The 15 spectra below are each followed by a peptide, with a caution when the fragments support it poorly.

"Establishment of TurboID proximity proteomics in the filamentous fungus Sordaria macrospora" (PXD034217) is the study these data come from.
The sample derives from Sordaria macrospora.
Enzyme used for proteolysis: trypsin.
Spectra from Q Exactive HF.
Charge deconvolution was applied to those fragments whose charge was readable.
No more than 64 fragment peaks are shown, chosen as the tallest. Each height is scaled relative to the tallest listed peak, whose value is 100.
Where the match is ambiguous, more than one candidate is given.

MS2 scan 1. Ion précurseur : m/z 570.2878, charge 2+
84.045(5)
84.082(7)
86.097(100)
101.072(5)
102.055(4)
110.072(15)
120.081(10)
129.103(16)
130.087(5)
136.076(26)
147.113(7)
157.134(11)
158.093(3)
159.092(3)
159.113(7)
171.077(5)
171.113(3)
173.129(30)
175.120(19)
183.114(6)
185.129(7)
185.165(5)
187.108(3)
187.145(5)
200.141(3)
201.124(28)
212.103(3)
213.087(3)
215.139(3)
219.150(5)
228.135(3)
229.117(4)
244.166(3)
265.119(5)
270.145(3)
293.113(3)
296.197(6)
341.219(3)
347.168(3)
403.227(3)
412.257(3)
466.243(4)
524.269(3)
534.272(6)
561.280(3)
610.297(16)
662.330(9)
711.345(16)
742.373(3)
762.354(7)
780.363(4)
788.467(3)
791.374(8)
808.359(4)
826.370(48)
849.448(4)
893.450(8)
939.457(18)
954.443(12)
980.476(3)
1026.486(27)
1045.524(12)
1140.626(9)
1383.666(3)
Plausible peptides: {"ISIS[+27.9949]TSGGSFR": "90%"}
Identified fragments:
175.12 → y1
466.24 → y4
610.30 → y6
711.35 → y7
826.37 → y8
939.46 → y9
1026.49 → y10
201.12 → b2
158.09 → y1-NH3
347.17 → y7-H2O^2
808.36 → y8-H2O
183.11 → b2-H2O
296.20 → b3-H2O
173.13 → a2
561.28 → parent-H2O^2
229.12 → int IS[+27.9949]
86.10 → imm(L/I)
120.08 → imm(F)

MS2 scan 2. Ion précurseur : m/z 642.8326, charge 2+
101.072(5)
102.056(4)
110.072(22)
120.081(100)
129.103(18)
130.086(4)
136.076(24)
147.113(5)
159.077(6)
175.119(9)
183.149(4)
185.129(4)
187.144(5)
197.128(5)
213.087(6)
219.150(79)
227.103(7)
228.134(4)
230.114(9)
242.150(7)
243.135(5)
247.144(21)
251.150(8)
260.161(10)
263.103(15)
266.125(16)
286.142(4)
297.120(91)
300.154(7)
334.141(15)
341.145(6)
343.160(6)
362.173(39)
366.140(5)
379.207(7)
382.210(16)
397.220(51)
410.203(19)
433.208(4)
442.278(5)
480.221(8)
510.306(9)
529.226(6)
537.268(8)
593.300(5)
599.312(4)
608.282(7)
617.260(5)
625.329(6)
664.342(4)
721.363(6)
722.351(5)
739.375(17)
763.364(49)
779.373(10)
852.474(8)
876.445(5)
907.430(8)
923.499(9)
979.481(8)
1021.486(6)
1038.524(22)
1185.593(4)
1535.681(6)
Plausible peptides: {"VFDALNDIHQL": "99%"}
Identified fragments:
260.16 → y2
397.22 → y3
510.31 → y4
625.33 → y5
739.38 → y6
923.50 → y8
1038.52 → y9
1185.59 → y10
593.30 → y10^2
247.14 → b2
362.17 → b3
433.21 → b4
242.15 → y2-H2O
243.14 → y2-NH3
379.21 → y3-H2O
721.36 → y6-H2O
722.35 → y6-NH3
219.15 → a2
185.13 → int AL
228.13 → int LN
251.15 → int IH
263.10 → int FD
266.13 → int HQ
300.15 → int DAL
334.14 → int FDA
343.16 → int LND
480.22 → int NDIH
101.07 → imm(Q)
110.07 → imm(H)
120.08 → imm(F)

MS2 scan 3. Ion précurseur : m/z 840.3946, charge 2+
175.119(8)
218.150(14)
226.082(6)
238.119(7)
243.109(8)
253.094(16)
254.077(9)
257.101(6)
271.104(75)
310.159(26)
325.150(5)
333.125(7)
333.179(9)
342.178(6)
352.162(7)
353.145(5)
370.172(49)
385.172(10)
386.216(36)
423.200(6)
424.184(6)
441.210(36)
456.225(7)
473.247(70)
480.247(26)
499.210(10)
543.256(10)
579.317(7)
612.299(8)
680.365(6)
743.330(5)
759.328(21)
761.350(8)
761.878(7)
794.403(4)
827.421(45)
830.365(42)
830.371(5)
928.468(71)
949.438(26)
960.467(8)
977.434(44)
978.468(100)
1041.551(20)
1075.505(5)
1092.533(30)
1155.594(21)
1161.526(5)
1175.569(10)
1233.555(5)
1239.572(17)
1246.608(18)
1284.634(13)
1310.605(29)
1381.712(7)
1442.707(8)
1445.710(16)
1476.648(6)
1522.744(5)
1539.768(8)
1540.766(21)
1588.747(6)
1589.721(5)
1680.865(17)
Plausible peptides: {"[+27.9949]-NQVAM[+15.9949]NPSNTVFDAK": "60%"}
Identified fragments:
218.15 → y2
333.18 → y3
480.25 → y4
579.32 → y5
680.37 → y6
794.40 → y7
1092.53 → y10
1239.57 → y11
1310.61 → y12
271.10 → b2
370.17 → b3
441.21 → b4
1075.51 → y10-NH3
1175.57 → y11-CH4SO
1246.61 → y12-CH4SO
253.09 → b2-H2O
254.08 → b2-NH3
352.16 → b3-H2O
353.15 → b3-NH3
423.20 → b4-H2O
424.18 → b4-NH3
243.11 → a2
342.18 → a3
333.13 → int AM[+15.9949]N

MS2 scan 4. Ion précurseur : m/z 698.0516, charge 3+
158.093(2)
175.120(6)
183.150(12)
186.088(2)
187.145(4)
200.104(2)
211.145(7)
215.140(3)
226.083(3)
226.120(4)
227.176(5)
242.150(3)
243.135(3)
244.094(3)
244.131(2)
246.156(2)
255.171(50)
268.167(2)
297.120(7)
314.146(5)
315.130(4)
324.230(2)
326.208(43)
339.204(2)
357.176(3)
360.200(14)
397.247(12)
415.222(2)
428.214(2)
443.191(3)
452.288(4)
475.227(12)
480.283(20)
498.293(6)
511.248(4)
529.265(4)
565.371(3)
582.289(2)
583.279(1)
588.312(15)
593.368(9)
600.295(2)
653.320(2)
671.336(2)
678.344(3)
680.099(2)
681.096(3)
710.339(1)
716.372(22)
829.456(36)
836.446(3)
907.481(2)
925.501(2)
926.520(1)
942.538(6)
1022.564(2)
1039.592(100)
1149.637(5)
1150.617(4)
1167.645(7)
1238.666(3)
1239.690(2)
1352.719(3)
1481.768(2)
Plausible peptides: {"[+27.9949]-IIAATIENAQPILQIDNAR": "90%"}
Identified fragments:
175.12 → y1
246.16 → y2
360.20 → y3
475.23 → y4
588.31 → y5
716.37 → y6
829.46 → y7
942.54 → y8
1039.59 → y9
1167.65 → y10
1352.72 → y12
1481.77 → y13
255.17 → b2
326.21 → b3
397.25 → b4
498.29 → b5
925.50 → b9
1150.62 → b11
158.09 → y1-NH3
1022.56 → y9-NH3
1149.64 → y10-H2O
480.28 → b5-H2O
593.37 → b6-H2O
836.45 → b8-H2O
907.48 → b9-H2O
227.18 → a2
183.15 → int PI-CO
186.09 → int NA
187.15 → int TI-CO
200.10 → int AQ
211.15 → int PI
215.14 → int TI
226.08 → int EN-H2O
226.12 → int QP
242.15 → int LQ
243.14 → int IE
244.09 → int EN
244.13 → int AAT
297.12 → int ENA-H2O
314.15 → int NAQ
315.13 → int ENA
324.23 → int PIL
339.20 → int QPI
357.18 → int IEN
415.22 → int ATIE
428.21 → int IENA
443.19 → int ENAQ
452.29 → int QPIL
565.37 → int PILQI

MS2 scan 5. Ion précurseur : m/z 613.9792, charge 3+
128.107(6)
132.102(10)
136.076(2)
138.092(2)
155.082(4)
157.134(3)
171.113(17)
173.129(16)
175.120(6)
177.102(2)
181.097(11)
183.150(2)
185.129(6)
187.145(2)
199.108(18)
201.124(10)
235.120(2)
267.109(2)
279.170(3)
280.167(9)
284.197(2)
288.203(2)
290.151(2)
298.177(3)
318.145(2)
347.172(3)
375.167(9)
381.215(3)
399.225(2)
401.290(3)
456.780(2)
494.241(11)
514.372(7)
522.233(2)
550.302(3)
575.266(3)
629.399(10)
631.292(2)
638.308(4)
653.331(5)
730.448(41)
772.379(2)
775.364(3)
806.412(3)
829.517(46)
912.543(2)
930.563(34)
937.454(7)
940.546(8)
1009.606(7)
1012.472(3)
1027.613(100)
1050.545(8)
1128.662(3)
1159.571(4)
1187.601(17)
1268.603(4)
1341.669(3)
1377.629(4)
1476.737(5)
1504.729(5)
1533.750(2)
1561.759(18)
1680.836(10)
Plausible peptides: {"IAVEHGAQMIHPGYGFL": "99%"}
Identified fragments:
132.10 → y1
279.17 → y2
653.33 → y6
185.13 → b2
284.20 → b3
550.30 → b5
806.41 → b8
937.45 → b9
1050.55 → b10
1187.60 → b11
1341.67 → b13
1504.73 → b14
1561.76 → b15
772.38 → b15-H2O^2
157.13 → a2
1476.74 → a14
136.08 → imm(Y)

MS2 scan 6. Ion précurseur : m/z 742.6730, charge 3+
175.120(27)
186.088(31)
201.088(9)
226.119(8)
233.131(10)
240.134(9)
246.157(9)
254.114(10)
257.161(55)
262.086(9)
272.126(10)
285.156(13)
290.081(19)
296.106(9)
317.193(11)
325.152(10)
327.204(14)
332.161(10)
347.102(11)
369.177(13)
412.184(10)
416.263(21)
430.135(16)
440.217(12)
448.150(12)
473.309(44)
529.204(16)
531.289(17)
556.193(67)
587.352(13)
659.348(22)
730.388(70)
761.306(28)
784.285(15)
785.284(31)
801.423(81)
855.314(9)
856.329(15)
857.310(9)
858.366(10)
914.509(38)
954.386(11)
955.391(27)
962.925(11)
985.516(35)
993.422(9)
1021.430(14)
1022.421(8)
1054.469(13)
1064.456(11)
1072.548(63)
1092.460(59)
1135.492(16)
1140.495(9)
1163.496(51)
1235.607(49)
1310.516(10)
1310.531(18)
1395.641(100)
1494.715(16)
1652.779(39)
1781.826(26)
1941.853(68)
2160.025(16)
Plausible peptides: {"AGGVC[+57.0215]EGTVC[+57.0215]YSGD[-18.0106]MLNPTKK": "80%"}
Identified fragments:
473.31 → y4
587.35 → y5
985.52 → y9
1072.55 → y10
1235.61 → y11
1395.64 → y12
1494.72 → y13
1652.78 → y15
1781.83 → y16
1941.85 → y17
186.09 → b3
285.16 → b4
962.93 → y17-NH3^2
257.16 → a4
327.20 → int PTK
347.10 → int C[+57.0215]EG
448.15 → int C[+57.0215]EGT

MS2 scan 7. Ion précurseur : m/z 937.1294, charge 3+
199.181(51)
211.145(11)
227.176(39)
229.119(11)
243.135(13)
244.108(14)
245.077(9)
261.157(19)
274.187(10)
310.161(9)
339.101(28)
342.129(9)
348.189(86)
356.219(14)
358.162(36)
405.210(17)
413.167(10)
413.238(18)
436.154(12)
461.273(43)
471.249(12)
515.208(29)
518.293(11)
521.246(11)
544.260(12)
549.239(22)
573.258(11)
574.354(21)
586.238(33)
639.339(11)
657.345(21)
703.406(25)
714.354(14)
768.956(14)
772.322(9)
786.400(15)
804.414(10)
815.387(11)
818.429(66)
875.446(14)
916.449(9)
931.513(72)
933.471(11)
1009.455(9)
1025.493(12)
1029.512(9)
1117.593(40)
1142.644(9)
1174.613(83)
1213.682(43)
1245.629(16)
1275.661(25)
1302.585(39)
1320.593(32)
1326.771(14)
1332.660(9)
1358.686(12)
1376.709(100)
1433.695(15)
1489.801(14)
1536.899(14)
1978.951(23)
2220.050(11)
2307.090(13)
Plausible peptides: {"LLETEAFED[+57.0215]NTITTGWLDELISNK": "55%", "LLETEAFE[+57.0215]DNTITTGWLDELISNK": "15%"}
These differ only in where the modification sits.
Identified fragments for the first candidate:
261.16 → y2
348.19 → y3
461.27 → y4
574.35 → y5
703.41 → y6
818.43 → y7
931.51 → y8
1117.59 → y9
1174.61 → y10
1275.66 → y11
1376.71 → y12
1489.80 → y13
227.18 → b2
356.22 → b3
657.35 → b6
804.41 → b7
1320.59 → b11
1433.70 → b12
639.34 → b6-H2O
786.40 → b7-H2O
1302.59 → b11-H2O
199.18 → a2
229.12 → int LD
243.14 → int LE
244.11 → int GW
245.08 → int DE
358.16 → int LDE
471.25 → int LDEL

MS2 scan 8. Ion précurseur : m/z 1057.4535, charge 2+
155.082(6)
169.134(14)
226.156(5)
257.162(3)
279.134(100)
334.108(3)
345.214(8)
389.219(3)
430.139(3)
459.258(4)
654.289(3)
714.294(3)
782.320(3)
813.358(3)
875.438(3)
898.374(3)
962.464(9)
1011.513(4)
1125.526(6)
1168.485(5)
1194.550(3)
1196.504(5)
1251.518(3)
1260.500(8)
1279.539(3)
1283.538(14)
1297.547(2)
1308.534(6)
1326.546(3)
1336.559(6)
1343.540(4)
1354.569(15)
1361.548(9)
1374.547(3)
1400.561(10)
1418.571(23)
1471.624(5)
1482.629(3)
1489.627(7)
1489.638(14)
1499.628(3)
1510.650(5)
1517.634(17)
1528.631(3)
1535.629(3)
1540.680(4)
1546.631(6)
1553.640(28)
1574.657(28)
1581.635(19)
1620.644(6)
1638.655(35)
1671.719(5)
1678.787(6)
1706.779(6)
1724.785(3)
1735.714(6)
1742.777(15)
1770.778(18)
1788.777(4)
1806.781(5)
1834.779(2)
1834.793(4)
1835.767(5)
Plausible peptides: {"AGGVC[+57.0215]EGTVC[+57.0215]YSGD[-18.0106]M[+15.9949]LNPTK": "35%", "AGGVC[+57.0215]EGTVC[+57.0215]YS[-18.0106]GDM[+15.9949]LNPTK": "5%"}
These differ only in where the modification sits.
Identified fragments for the first candidate:
345.21 → y3
459.26 → y4
1283.54 → y11
1540.68 → y14
714.29 → b8-H2O
813.36 → b9-H2O

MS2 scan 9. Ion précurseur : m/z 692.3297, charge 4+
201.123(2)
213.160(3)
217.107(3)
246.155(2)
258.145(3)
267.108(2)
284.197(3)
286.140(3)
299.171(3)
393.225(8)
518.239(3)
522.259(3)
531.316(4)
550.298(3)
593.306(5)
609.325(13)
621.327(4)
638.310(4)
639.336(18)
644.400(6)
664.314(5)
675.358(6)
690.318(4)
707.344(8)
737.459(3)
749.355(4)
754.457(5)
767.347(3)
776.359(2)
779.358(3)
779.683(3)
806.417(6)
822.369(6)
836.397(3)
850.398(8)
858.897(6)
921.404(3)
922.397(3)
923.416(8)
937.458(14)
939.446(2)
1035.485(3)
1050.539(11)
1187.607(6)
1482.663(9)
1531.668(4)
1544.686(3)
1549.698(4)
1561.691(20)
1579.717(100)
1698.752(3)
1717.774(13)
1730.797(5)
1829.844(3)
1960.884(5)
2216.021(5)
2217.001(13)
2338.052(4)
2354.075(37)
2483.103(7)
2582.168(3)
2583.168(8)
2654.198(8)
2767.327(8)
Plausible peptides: no reliable match

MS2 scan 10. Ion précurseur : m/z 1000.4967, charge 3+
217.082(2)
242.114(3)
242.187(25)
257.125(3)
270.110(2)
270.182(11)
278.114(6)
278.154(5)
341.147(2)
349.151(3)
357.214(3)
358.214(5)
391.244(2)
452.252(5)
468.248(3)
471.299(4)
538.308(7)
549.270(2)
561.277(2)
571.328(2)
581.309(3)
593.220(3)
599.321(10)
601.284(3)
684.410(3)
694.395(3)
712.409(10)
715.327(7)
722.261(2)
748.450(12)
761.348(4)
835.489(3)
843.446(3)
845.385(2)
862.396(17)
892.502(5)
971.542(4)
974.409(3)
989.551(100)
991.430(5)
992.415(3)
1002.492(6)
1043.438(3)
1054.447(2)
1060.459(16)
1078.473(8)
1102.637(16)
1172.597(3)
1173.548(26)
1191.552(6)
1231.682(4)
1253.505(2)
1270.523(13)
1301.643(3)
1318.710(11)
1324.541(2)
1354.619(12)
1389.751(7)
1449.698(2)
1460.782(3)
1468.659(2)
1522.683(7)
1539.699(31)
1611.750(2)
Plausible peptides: {"[+57.0215]-VLSEDNFESLYNAAASEIPGSPIFIMK": "75%"}
Identified fragments:
278.15 → y2
538.31 → y4
748.45 → y6
892.50 → y8
989.55 → y9
1102.64 → y10
1231.68 → y11
1318.71 → y12
1389.75 → y13
1460.78 → y14
270.18 → b2
357.21 → b3
601.28 → b5
715.33 → b6
862.40 → b7
991.43 → b8
1078.47 → b9
1191.55 → b10
1354.62 → b11
1468.66 → b12
1539.70 → b13
971.54 → y9-H2O
468.25 → b4-H2O
974.41 → b8-NH3
1060.46 → b9-H2O
1173.55 → b10-H2O
1522.68 → b13-NH3
242.19 → a2
217.08 → int SE
242.11 → int PGS
257.13 → int NAA
278.11 → int YN
349.15 → int YNA
358.21 → int PIF
452.25 → int PGSPI
471.30 → int PIFI
599.32 → int PGSPIF

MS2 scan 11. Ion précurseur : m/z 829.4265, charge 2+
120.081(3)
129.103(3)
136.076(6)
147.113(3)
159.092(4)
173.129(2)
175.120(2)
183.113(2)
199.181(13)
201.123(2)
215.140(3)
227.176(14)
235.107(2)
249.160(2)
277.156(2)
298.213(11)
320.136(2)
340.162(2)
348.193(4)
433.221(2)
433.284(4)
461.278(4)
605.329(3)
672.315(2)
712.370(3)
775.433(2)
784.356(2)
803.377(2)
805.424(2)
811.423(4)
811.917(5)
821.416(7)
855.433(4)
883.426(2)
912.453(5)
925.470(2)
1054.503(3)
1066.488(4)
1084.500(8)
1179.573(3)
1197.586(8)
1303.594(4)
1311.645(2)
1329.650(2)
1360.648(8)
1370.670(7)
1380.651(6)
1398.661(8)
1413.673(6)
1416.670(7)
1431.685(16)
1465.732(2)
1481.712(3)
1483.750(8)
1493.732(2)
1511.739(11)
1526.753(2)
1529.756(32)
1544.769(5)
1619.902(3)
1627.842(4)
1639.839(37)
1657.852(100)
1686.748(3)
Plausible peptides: {"LLAYLGDVAVNGSSIK + a calcium ion in place of two protons (+37.947 Da) (site open)": "90%"}
Identified fragments:
147.11 → y1
605.33 → y6
775.43 → y8
1084.50 → y11
1197.59 → y12
1360.65 → y13
1431.69 → y14
1544.77 → y15
227.18 → b2
298.21 → b3
461.28 → b4
784.36 → b7
883.43 → b8
1398.66 → b14
1511.74 → b15
129.10 → y1-H2O
1066.49 → y11-H2O
1179.57 → y12-H2O
672.32 → y13-NH3^2
1413.67 → y14-H2O
1526.75 → y15-H2O
1380.65 → b14-H2O
1493.73 → b15-H2O
199.18 → a2
433.28 → a4
855.43 → a8
1370.67 → a14
1483.75 → a15
1657.85 → parent
348.19 → int LAY
136.08 → imm(Y)

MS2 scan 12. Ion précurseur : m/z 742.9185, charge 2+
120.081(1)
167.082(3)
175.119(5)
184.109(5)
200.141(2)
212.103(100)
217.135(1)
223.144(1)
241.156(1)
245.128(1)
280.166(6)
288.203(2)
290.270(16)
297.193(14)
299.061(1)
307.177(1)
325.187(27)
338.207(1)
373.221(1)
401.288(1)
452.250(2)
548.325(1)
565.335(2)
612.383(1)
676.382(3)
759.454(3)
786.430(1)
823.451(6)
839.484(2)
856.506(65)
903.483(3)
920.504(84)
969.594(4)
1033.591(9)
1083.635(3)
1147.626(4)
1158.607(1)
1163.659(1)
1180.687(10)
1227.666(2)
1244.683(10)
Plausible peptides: {"[+27.9949]-LVPNIPFQM[+15.9949]LLR": "90%"}
Identified fragments:
175.12 → y1
288.20 → y2
401.29 → y3
548.33 → y4
676.38 → y5
823.45 → y6
920.50 → y7
1033.59 → y8
1147.63 → y9
1244.68 → y10
241.16 → b2
338.21 → b3
452.25 → b4
565.34 → b5
612.38 → y5-CH4SO
759.45 → y6-CH4SO
856.51 → y7-CH4SO
903.48 → y7-NH3
969.59 → y8-CH4SO
1083.64 → y9-CH4SO
1180.69 → y10-CH4SO
1227.67 → y10-NH3
223.14 → b2-H2O
325.19 → int PNI
120.08 → imm(F)

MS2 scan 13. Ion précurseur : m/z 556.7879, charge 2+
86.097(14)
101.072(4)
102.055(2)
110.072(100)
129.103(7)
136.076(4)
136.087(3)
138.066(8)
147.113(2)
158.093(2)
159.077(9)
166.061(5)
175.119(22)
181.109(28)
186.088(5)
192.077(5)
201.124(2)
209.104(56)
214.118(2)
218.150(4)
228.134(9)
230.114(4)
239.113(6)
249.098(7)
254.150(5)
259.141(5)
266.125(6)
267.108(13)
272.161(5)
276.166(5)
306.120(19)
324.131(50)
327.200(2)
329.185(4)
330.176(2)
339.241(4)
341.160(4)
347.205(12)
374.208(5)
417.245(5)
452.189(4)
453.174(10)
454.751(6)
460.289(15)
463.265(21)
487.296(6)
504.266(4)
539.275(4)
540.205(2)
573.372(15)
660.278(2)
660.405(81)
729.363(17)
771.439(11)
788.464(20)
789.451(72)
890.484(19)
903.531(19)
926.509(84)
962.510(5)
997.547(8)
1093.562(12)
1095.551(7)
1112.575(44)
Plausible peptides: {"DAHQ[+0.9840]SLLATR": "99%"}
Identified fragments:
175.12 → y1
276.17 → y2
347.21 → y3
460.29 → y4
573.37 → y5
660.41 → y6
789.45 → y7
926.51 → y8
997.55 → y9
324.13 → b3
453.17 → b4
540.21 → b5
158.09 → y1-NH3
259.14 → y2-NH3
330.18 → y3-NH3
771.44 → y7-H2O
454.75 → y8-H2O^2
306.12 → b3-H2O
159.08 → a2
1112.58 → parent
181.11 → int AH-CO
201.12 → int SL
209.10 → int AH
239.11 → int HQ[+0.9840]-CO
267.11 → int HQ[+0.9840]
86.10 → imm(L/I)
110.07 → imm(H)

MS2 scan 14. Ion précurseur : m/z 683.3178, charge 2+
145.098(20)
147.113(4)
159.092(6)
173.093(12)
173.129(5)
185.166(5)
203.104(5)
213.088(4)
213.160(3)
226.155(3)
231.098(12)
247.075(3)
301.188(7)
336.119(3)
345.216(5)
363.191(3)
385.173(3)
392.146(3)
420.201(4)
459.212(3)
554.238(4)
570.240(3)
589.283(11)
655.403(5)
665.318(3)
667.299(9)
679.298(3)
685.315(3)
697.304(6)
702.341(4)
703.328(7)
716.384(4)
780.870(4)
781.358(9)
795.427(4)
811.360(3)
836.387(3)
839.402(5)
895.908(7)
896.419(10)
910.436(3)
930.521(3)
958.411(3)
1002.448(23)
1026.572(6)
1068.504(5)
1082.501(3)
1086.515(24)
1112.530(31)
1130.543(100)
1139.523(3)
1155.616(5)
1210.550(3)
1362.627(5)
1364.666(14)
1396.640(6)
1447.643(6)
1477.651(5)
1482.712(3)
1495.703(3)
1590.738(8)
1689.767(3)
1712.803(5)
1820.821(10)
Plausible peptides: unassigned

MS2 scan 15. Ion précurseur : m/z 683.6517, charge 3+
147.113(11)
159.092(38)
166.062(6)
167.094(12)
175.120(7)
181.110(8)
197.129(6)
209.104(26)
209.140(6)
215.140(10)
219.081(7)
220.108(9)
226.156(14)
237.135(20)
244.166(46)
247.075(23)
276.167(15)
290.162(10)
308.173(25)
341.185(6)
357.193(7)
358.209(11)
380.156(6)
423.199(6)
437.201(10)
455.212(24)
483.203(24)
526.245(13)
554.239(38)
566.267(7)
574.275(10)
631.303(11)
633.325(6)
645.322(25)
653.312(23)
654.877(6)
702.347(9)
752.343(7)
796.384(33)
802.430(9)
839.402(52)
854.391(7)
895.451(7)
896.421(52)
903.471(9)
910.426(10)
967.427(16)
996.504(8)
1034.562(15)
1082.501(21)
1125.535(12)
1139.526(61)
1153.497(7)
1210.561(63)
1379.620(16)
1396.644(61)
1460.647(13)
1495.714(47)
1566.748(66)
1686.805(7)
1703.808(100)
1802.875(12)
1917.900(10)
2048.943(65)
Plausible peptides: {"MDVHAVWAGWGH[+57.0215]ASENPK": "65%", "MDVHAVWAGWGHASE[+57.0215]NPK": "10%"}
These differ only in where the modification sits.
Identified fragments for the first candidate:
147.11 → y1
244.17 → y2
358.21 → y3
645.32 → y6
896.42 → y8
1082.50 → y9
1139.53 → y10
1396.64 → y12
1495.71 → y13
1566.75 → y14
1703.81 → y15
1802.88 → y16
1917.90 → y17
247.08 → b2
483.20 → b4
554.24 → b5
653.31 → b6
910.43 → b8
226.16 → y2-H2O
341.19 → y3-NH3
1379.62 → y12-NH3
219.08 → a2
526.25 → a5
2048.94 → parent
181.11 → int HA-CO
209.10 → int HA
209.14 → int VH-CO
237.14 → int VH
308.17 → int VHA
357.19 → int AVW
423.20 → int DVHA
159.09 → imm(W)